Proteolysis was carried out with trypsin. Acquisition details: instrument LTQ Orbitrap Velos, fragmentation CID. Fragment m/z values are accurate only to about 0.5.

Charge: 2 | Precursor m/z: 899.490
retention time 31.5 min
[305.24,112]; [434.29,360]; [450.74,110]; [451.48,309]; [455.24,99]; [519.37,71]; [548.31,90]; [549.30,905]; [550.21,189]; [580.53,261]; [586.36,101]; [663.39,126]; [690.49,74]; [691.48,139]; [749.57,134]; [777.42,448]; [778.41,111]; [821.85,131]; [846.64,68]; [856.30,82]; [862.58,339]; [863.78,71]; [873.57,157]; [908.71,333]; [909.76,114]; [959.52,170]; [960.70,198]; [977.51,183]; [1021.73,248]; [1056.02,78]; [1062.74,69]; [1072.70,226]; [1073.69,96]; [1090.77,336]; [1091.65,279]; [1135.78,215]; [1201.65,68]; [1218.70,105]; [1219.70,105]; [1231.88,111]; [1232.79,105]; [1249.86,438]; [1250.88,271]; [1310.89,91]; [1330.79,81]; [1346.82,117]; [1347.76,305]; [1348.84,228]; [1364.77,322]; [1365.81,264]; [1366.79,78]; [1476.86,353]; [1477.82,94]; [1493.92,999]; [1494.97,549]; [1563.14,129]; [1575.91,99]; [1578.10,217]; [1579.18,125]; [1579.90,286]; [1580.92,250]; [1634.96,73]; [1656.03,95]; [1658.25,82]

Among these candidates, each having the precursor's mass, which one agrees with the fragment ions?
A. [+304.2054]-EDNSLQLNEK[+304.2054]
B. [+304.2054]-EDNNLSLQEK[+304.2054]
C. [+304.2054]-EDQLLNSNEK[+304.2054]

Choice B, [+304.2054]-EDNNLSLQEK[+304.2054]. Matched fragment ions of the b and y series: 11 for A, 17 for B and 8 for C.

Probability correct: 0.99
Assigned peaks:
549.30  b2
777.42  b4
1249.86  y8
434.29  b1
1090.77  b7
908.71  y5
1364.77  y9
451.48  y1
1347.76  b9
1091.65  b7+i
1250.88  y8+i
1365.81  y9+i
580.53  y2
1021.73  y6
1348.84  b9+i
1072.70  b7-H2O
1135.78  y7
960.70  b6-NH3
550.21  b2+i
977.51  b6
959.52  b6-H2O
873.57  b5-NH3
691.48  y3-NH3
749.57  a4
821.85  y4
663.39  b3
1346.82  y9-H2O
909.76  y5+i
778.41  b4+i
1231.88  y8-H2O
1218.70  b8
1232.79  y8-H2O+i
455.24  y5(2+)
1330.79  b9-NH3
690.49  y3-H2O
1062.74  a7
1201.65  b8-NH3